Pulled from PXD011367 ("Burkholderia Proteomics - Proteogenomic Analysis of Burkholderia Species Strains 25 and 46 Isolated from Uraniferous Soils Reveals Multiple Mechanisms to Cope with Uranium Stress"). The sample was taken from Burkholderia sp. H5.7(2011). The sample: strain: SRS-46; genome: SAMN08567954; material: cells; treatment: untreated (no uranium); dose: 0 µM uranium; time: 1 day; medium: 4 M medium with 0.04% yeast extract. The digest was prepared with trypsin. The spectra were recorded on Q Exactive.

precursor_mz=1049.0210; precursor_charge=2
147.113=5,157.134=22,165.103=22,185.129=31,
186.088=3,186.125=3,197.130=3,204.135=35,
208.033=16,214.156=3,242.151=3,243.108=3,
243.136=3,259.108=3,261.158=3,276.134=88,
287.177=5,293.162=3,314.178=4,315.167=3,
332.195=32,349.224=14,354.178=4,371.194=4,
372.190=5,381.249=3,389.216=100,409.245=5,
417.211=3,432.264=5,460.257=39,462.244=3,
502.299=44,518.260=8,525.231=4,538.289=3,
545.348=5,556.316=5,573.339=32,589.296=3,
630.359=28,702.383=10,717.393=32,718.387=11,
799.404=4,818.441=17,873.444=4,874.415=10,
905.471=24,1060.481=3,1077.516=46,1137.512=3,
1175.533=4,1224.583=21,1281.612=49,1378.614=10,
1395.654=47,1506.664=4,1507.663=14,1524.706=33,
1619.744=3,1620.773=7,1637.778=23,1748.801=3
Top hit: AIFQLENGFD(cam)STSGALGQGK
Chance of being right: 75%
Measured neutral mass: 2096.027 Da
Peaks accounted for:
147.113=5 = y1,157.134=22 = a2,165.103=22 = ?,185.129=31 = b2,
186.088=3 = int(GQ),186.125=3 = y2-H2O,197.130=3 = ?,204.135=35 = y2,
208.033=16 = ?,214.156=3 = int(QL-CO),242.151=3 = int(QL),243.108=3 = int(GQG),
243.136=3 = int(LE),259.108=3 = ?,261.158=3 = int(IF),276.134=88 = int(FQ),
287.177=5 = ?,293.162=3 = ?,314.178=4 = ?,315.167=3 = y3-NH3,
332.195=32 = b3,349.224=14 = ?,354.178=4 = ?,371.194=4 = int(QLE),
372.190=5 = y4-NH3,381.249=3 = ?,389.216=100 = y4,409.245=5 = ?,
417.211=3 = ?,432.264=5 = a4,460.257=39 = b4,462.244=3 = ?,
502.299=44 = y5,518.260=8 = int(FQLE),525.231=4 = ?,538.289=3 = ?,
545.348=5 = a5,556.316=5 = b5-NH3,573.339=32 = b5,589.296=3 = ?,
630.359=28 = y7,702.383=10 = b6,717.393=32 = y8,718.387=11 = ?,
799.404=4 = b7-NH3,818.441=17 = y9,873.444=4 = b8,874.415=10 = y17-H2O(2+),
905.471=24 = y10,1060.481=3 = ?,1077.516=46 = y11,1137.512=3 = ?,
1175.533=4 = b10-NH3,1224.583=21 = y12,1281.612=49 = y13,1378.614=10 = y14-NH3,
1395.654=47 = y14,1506.664=4 = ?,1507.663=14 = b14-NH3,1524.706=33 = b14,
1619.744=3 = ?,1620.773=7 = ?,1637.778=23 = y16,1748.801=3 = b17-NH3